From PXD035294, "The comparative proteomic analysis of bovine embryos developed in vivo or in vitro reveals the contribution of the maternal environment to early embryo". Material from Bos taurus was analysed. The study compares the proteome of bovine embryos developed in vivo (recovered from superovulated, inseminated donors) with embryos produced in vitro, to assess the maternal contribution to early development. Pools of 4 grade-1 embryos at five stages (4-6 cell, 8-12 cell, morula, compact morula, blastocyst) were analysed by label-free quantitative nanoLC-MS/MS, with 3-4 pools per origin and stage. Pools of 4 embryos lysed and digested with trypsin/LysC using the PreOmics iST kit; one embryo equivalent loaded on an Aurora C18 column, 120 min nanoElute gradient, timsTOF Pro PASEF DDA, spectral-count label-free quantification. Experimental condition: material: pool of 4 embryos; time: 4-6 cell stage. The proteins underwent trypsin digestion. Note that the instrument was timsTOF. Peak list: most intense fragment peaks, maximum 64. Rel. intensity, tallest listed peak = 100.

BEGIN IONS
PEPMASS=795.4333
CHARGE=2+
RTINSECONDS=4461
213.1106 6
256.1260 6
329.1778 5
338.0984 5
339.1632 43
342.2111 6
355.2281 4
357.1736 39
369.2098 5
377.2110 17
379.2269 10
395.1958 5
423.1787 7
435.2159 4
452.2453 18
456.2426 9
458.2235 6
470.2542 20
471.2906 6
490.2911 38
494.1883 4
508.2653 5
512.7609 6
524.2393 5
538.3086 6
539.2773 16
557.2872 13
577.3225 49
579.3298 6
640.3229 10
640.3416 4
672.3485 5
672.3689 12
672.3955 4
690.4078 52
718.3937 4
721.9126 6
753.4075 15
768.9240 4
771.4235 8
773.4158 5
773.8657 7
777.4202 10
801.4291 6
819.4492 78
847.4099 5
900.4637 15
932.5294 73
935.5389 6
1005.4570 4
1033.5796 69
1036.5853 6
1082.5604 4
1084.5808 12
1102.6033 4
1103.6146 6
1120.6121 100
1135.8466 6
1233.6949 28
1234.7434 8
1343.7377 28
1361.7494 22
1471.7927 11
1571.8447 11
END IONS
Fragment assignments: 377.2110 -> y3 +TTR | 490.2911 -> y4 +I | 577.3225 -> y5 +S | 690.4078 -> y6 +L | 819.4492 -> y7 +E | 932.5294 -> y8 +L | 1033.5796 -> y9 +T | 1120.6121 -> y10 +S | 1233.6949 -> y11 +L | 1361.7494 -> y12 +Q | 357.1736 -> b3 +EVQ | 470.2542 -> b4 +L | 557.2872 -> b5 +S | 771.4235 -> b7 +TL | 900.4637 -> b8 +E | 672.3955 -> y6-H2O | 1102.6033 -> y10-H2O | 1343.7377 -> y12-H2O | 672.3689 -> y12-H2O^2 | 721.9126 -> y13-H2O^2 | 339.1632 -> b3-H2O | 452.2453 -> b4-H2O | 539.2773 -> b5-H2O | 640.3229 -> b6-H2O | 753.4075 -> b7-H2O | 1082.5604 -> b10-H2O | 329.1778 -> a3 | 1103.6146 -> y10-H2O M+1
Proposed sequence: EVQLSTLELSITTR - very strong
Formula: C68H120N18O25
Monoisotopic mass: 1588.8672 Da
Bonds covered: 10 of 13
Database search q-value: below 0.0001
Precursor neutral mass: 1588.852 Da
Residues the ladder does not order: E1-V2, T12-R14